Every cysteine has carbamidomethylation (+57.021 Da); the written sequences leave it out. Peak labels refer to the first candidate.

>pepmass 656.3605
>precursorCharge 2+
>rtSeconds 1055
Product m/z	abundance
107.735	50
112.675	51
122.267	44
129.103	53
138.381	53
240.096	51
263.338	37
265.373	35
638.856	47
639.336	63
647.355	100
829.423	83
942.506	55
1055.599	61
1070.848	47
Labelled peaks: 829.423 -> y7, 942.506 -> y8, 1055.599 -> y9, 240.096 -> b2-NH3, 647.355 -> precursor-H2O^2+
Peptide call: QQLLAQQQAQR, good
Formula: C54H94N20O18
Calculated mass: 1310.7055 Da
Precursor error: +0.7 ppm
Intensity explained: 42%
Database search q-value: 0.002
Precursor neutral mass: 1310.706 Da

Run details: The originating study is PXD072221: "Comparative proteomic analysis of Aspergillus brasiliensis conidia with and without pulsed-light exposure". The sample originates from Aspergillus brasiliensis CBS 101740. Recorded for this sample: strain: CBS 101740; material: conidia; treatment: untreated control; dose: 0 J/cm2. enzyme=trypsin. The mass spectrometer used for acquisition was Q Exactive HF.